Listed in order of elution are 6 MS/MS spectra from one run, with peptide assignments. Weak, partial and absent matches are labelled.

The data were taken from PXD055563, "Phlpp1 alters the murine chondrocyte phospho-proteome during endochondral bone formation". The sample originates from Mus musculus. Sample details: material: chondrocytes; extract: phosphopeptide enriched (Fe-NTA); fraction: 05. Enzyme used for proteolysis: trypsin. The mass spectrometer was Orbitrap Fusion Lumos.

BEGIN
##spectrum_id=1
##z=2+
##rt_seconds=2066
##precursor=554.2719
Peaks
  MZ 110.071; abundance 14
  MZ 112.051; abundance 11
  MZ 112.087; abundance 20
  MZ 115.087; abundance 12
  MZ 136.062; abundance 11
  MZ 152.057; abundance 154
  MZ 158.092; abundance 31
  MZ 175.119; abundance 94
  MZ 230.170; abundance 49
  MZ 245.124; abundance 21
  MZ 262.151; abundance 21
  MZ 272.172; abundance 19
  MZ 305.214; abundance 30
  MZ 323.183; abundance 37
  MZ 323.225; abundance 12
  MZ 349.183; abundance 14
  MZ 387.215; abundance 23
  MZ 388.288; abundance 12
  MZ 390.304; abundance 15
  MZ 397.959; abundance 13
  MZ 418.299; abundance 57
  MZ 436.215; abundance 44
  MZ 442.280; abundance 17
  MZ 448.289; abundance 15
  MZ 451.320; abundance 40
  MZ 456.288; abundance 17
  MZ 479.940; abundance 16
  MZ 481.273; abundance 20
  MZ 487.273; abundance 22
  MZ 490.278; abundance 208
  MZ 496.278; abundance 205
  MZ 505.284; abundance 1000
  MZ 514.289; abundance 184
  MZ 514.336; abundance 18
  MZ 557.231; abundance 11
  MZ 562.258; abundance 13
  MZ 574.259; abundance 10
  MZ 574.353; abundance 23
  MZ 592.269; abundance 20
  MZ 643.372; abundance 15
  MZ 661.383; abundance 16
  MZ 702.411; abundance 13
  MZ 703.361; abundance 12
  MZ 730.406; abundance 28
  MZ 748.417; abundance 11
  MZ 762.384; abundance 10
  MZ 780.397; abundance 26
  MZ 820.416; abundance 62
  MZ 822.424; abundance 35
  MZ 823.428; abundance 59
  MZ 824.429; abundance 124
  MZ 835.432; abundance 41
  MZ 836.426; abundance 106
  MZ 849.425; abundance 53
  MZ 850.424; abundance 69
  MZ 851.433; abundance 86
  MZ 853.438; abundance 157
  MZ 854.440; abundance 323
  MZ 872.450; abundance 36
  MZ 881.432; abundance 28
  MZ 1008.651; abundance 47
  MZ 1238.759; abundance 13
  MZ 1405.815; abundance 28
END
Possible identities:
1. [+304.2071]-LSS[+79.9663]SSSR 65%
2. [+304.2071]-LS[+79.9663]SSSSR 30%
Observed mass: 1106.529 Da
Peak annotations (best match): 175.12 is y1, 262.15 is y2, 349.18 is y3, 436.22 is y4, 418.30 is b1, 158.09 is y1-NH3, 245.12 is y2-NH3, 592.27 is y6-H3PO4, 574.35 is b3-H3PO4, 661.38 is b4-H3PO4, 748.42 is b5-H3PO4, 390.30 is a1, 505.28 is prec-H3PO4 2+, 112.09 is imm(R-NH3), 305.21 is intact tag

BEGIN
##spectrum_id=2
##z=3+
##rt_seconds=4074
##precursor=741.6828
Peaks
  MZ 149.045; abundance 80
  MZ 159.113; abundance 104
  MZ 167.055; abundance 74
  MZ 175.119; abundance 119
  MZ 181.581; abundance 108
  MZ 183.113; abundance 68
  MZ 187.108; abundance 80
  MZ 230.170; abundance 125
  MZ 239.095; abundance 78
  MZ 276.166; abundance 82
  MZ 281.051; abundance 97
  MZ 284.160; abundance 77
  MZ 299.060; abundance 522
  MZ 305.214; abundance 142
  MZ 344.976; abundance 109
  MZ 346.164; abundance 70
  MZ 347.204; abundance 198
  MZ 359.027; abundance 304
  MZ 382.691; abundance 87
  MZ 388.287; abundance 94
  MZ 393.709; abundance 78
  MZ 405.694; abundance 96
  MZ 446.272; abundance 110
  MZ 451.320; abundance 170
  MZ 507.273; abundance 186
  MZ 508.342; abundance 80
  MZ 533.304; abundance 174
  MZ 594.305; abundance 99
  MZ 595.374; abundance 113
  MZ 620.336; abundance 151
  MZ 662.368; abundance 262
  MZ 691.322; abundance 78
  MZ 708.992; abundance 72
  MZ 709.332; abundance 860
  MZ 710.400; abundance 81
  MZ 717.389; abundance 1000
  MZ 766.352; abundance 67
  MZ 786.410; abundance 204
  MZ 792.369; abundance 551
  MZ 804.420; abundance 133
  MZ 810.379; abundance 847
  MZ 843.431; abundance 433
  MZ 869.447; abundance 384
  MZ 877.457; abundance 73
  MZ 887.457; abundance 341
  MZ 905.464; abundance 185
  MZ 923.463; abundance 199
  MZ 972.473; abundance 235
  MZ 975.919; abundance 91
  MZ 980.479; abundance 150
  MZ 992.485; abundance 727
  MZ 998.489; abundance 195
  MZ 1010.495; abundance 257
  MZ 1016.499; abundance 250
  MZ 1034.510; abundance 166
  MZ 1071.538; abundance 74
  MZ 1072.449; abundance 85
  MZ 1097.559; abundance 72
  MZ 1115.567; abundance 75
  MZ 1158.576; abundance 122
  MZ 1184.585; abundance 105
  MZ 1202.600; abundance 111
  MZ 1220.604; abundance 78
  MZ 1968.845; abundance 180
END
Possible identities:
1. [+304.2071]-SDSDTLSVETS[+79.9663]PSSVATR 75%
2. [+304.2071]-SDSDTLS[+79.9663]VETSPSSVATR 15%
3. [+304.2071]-SDSDTLSVET[+79.9663]SPSSVATR 10%
Species: Mus musculus
Observed mass: 2222.027 Da
Peak annotations (best match): 175.12 is y1, 276.17 is y2, 347.20 is y3, 446.27 is y4, 533.30 is y5, 620.34 is y6, 717.39 is y7, 507.27 is b2, 594.31 is b3, 709.33 is b4, 810.38 is b5, 923.46 is b6, 1010.50 is b7, 786.41 is y8-H3PO4, 393.71 is y8-H3PO4 2+, 887.46 is y9-H3PO4, 1016.50 is y10-H3PO4, 1115.57 is y11-H3PO4, 1202.60 is y12-H3PO4, 691.32 is b4-H2O, 792.37 is b5-H2O, 992.49 is b7-H2O, 1220.60 is b9-H2O, 159.11 is internal SV-CO, 187.11 is internal SV, 305.21 is intact tag

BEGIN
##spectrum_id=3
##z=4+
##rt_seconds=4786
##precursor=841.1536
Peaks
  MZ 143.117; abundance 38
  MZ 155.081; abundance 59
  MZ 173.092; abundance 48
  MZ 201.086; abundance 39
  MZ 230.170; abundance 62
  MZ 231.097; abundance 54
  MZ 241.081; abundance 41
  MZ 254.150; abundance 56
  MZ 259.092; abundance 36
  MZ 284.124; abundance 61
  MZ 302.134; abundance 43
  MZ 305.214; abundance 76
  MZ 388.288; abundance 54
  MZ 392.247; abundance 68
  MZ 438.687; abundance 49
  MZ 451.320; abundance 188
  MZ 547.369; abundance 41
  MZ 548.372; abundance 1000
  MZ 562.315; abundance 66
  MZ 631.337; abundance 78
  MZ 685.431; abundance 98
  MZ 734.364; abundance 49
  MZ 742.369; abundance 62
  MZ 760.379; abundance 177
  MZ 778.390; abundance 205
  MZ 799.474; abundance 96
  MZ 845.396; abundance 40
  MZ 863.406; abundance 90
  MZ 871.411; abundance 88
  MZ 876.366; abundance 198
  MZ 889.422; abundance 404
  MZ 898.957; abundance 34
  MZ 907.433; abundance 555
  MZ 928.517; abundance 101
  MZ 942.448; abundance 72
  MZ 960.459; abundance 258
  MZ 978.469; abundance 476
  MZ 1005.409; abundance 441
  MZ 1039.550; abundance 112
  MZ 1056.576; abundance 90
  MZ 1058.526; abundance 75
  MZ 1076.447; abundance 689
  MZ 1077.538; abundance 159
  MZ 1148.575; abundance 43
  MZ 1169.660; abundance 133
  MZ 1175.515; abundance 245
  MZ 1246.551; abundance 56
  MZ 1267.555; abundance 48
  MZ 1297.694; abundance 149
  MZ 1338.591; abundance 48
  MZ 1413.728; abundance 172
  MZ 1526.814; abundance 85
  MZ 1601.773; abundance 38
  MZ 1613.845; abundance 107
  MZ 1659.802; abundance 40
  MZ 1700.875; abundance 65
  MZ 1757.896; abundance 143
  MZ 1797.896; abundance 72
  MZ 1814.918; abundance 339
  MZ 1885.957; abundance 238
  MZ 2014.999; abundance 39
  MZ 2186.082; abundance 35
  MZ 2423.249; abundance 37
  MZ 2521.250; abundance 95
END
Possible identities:
1. [+304.2071]-STS[+79.9663]SEEAVATEAGGSSLDELQENHPK[+304.2071] 55%
2. [+304.2071]-ST[+79.9663]SSEEAVATEAGGSSLDELQENHPK[+304.2071] 25%
3. [+304.2071]-STSS[+79.9663]EEAVATEAGGSSLDELQENHPK[+304.2071] 15%
Species: Mus musculus
Observed mass: 3360.585 Da
Peak annotations (best match): 451.32 is y1, 548.37 is y2, 685.43 is y3, 799.47 is y4, 928.52 is y5, 1056.58 is y6, 1169.66 is y7, 1413.73 is y9, 1526.81 is y10, 1613.85 is y11, 1700.88 is y12, 1757.90 is y13, 1814.92 is y14, 1885.96 is y15, 2015.00 is y16, 1058.53 is y17 2+, 392.25 is b1, 876.37 is b5, 1005.41 is b6, 1076.45 is b7, 1175.52 is b8, 1246.55 is b9, 1039.55 is y6-NH3, 1797.90 is y14-NH3, 898.96 is y14-H2O 2+, 562.32 is b3-H3PO4, 778.39 is b5-H3PO4, 907.43 is b6-H3PO4, 978.47 is b7-H3PO4, 1077.54 is b8-H3PO4, 1148.58 is b9-H3PO4, 155.08 is internal AT-H2O, 173.09 is internal AT, 201.09 is internal EA, 231.10 is internal TE, 241.08 is internal EE-H2O, 259.09 is internal EE, 284.12 is internal ATE-H2O, 302.13 is internal ATE, 305.21 is intact tag

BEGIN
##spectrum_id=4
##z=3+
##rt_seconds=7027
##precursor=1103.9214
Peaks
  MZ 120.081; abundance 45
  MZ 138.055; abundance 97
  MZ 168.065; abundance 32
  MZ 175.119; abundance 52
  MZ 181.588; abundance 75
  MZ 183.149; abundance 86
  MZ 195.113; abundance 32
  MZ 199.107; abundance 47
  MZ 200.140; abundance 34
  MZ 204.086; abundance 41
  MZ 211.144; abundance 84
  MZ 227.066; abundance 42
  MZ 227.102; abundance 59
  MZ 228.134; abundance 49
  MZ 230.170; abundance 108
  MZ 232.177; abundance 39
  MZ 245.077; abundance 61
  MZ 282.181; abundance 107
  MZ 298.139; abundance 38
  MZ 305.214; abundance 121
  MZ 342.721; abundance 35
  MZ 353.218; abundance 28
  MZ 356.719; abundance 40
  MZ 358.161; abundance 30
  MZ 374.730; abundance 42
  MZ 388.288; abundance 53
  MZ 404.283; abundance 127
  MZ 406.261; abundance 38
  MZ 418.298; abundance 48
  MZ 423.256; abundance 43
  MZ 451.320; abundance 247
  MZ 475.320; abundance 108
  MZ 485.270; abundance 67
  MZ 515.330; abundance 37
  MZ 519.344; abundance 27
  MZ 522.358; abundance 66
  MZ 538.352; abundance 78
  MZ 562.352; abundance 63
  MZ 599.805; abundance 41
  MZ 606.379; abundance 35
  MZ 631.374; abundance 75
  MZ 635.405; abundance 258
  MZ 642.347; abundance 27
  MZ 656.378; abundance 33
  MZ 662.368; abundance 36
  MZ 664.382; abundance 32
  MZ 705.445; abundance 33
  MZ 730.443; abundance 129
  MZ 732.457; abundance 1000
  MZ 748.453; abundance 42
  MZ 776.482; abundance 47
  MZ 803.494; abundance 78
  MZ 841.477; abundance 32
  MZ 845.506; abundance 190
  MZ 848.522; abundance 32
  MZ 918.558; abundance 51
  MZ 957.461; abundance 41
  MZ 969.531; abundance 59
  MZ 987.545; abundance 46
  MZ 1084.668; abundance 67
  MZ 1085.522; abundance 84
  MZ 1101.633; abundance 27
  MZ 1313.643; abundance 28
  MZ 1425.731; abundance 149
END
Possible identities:
1. [+304.2071]-VASS[+79.9663]VEQLNIIEDEVSQPLAAPPSK[+304.2071] 95%
Mods: a TMTpro tag on the N-terminus, phosphorylation on S4 and a TMTpro tag on K25
Bond coverage: 12 of 24
Species: Mus musculus
Observed mass: 3308.742 Da
Peak annotations: 451.32 is y1, 538.35 is y2, 635.41 is y3, 732.46 is y4, 803.49 is y5, 1084.67 is y8, 404.28 is b1, 475.32 is b2, 562.35 is b3, 957.46 is b6, 1085.52 is b7, 1425.73 is b10, 631.37 is b4-H3PO4, 730.44 is b5-H3PO4, 987.55 is b7-H3PO4, 183.15 is internal PL-CO, 195.11 is internal PP, 200.14 is internal LN-CO, 211.14 is internal PL, 227.07 is internal ED-H2O, 228.13 is internal LN, 245.08 is internal ED, 282.18 is internal PLA, 353.22 is internal PLAA, 358.16 is internal IED, 305.21 is intact tag

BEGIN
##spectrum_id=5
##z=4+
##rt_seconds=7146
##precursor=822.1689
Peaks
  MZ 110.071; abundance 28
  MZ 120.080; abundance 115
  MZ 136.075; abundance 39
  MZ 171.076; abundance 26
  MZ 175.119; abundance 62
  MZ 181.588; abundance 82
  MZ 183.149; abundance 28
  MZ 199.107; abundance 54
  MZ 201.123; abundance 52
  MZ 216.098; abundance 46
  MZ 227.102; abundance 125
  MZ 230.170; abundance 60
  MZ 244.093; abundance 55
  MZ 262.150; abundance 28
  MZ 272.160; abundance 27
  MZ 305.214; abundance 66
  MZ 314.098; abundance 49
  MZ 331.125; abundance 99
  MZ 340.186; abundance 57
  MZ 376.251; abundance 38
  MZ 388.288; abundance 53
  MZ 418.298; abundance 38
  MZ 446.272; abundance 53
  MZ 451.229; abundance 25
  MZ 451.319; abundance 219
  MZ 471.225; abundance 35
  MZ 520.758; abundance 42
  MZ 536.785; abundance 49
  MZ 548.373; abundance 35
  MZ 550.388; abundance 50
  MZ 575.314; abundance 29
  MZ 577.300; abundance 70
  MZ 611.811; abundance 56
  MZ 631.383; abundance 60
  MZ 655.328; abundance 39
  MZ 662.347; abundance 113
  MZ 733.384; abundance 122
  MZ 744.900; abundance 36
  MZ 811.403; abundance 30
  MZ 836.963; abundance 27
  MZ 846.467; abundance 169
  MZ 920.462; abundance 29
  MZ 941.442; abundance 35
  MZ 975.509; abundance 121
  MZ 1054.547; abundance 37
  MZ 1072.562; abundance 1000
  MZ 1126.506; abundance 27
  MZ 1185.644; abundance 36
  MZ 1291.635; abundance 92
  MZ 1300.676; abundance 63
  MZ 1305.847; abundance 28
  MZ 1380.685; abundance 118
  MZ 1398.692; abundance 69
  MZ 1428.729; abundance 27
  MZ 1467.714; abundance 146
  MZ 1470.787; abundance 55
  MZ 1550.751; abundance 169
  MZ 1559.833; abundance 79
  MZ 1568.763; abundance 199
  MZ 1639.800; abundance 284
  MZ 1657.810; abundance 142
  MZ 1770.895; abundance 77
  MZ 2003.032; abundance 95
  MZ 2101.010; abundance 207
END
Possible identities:
1. [+304.2071]-TRS[+79.9663]PDVISSASTALSQDIPEIASEALSR 90%
2. [+304.2071]-T[+79.9663]RSPDVISSASTALSQDIPEIASEALSR 5%
Mods: a TMTpro tag on the N-terminus and phosphorylation on S3
Bond coverage: 18 of 27
Species: Mus musculus
Observed mass: 3284.646 Da
Peak annotations (best match): 175.12 is y1, 262.15 is y2, 446.27 is y4, 575.31 is y5, 662.35 is y6, 733.38 is y7, 846.47 is y8, 975.51 is y9, 1072.56 is y10, 536.79 is y10 2+, 1185.64 is y11, 1300.68 is y12, 1428.73 is y13, 941.44 is b5, 471.23 is b5 2+, 520.76 is b6 2+, 577.30 is b7 2+, 1398.69 is b10, 1657.81 is b13, 1770.90 is b14, 2101.01 is b17, 1054.55 is y10-H2O, 631.38 is b3-H3PO4, 611.81 is b8-H2O 2+, 655.33 is b9-H2O 2+, 1380.69 is b10-H2O, 1467.71 is b11-H2O, 1568.76 is b12-H2O, 744.90 is b12-H3PO4 2+, 1559.83 is b13-H3PO4, 1639.80 is b13-H2O, 836.96 is b14-H3PO4 2+, 920.46 is b15-H2O 2+, 2003.03 is b17-H3PO4, 199.11 is internal PE-CO, 201.12 is internal IS, 216.10 is internal SQ, 227.10 is internal PE, 244.09 is internal QD, 272.16 is internal ALS, 331.13 is internal SQD, 340.19 is internal IPE, 305.21 is intact tag

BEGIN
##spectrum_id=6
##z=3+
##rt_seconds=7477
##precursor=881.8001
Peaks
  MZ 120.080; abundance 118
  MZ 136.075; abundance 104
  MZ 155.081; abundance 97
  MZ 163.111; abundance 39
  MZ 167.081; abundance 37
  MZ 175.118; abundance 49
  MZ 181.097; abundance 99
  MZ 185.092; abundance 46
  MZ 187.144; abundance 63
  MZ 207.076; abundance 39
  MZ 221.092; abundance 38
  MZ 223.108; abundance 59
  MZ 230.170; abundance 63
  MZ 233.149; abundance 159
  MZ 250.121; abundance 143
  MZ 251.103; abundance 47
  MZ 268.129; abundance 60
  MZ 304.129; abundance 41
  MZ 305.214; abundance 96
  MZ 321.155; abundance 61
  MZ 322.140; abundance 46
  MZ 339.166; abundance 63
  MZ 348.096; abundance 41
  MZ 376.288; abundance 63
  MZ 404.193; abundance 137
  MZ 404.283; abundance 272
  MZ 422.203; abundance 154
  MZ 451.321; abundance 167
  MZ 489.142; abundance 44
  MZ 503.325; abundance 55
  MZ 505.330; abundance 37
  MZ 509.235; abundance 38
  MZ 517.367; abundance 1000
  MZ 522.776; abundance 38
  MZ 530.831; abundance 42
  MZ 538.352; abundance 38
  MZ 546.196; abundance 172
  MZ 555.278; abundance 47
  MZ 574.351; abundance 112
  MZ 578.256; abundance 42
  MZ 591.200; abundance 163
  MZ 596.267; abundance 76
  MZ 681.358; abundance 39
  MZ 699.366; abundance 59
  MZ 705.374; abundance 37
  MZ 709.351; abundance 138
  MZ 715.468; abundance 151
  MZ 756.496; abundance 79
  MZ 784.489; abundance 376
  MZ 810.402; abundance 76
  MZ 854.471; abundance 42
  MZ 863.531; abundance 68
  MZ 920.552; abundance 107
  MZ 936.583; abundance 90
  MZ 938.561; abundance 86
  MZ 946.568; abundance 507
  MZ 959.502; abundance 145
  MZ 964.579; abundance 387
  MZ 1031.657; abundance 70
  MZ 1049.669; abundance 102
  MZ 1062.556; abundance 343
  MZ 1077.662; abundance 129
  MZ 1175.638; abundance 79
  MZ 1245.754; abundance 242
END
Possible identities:
1. [+304.2071]-VLPTS[+79.9663]PTLVSYAAPGPSTSSITI 80%
Observed mass: 2642.378 Da
Peak annotations: 233.15 is y2, 959.50 is y10, 404.28 is b1, 517.37 is b2, 715.47 is b4, 784.49 is b5-H3PO4, 1062.56 is b7-H2O, 1175.64 is b8-H2O, 376.29 is a1, 304.13 is internal SYA-H2O, 322.14 is internal SYA, 339.17 is internal PGPS, 136.08 is imm(Y), 305.21 is intact tag